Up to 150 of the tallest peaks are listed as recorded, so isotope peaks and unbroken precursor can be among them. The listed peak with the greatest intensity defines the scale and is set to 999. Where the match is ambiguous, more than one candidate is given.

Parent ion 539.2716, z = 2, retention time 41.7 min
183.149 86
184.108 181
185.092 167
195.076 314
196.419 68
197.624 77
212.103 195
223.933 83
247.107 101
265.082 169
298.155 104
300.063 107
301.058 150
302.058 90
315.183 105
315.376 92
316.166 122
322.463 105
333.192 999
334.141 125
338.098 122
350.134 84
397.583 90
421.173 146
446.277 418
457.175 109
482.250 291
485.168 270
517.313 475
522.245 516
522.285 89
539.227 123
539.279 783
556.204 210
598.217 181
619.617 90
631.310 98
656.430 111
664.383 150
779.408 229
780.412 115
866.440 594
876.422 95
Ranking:
  NPSDFALWK: near certain, 99%
Modifications: none; Molecular formula: C51H72N12O14; Calculated mass: 1076.5291 Da; Error: -0.4 ppm; Share of listed intensity explained: 54%; From protein: Cysteine--tRNA ligase (cysS, Q8KAK2); Position in protein: 193-201; Organism: Chlorobaculum tepidum; Residues whose order the peaks leave open: W8-K9
Labelled peaks:
m/z 333.192: y2
m/z 866.440: y7
m/z 517.313: y4
m/z 446.277: y3
m/z 195.076: b2-NH3
m/z 482.250: y8++
m/z 779.408: y6
m/z 212.103: b2
m/z 184.108: a2
m/z 185.092: internal-PS
m/z 664.383: y5
m/z 421.173: internal-SDFA
m/z 334.141: internal-DFA
m/z 316.166: y2-NH3
m/z 780.412: y6 M+1
m/z 315.183: y2-H2O
m/z 631.310: internal-PSDFAL
m/z 350.134: internal-SDF

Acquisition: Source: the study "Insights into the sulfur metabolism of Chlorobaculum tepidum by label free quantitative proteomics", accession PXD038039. Sample species: Chlorobaculum tepidum TLS. Digestion protease: trypsin. The peptide ions were fragmented by HCD.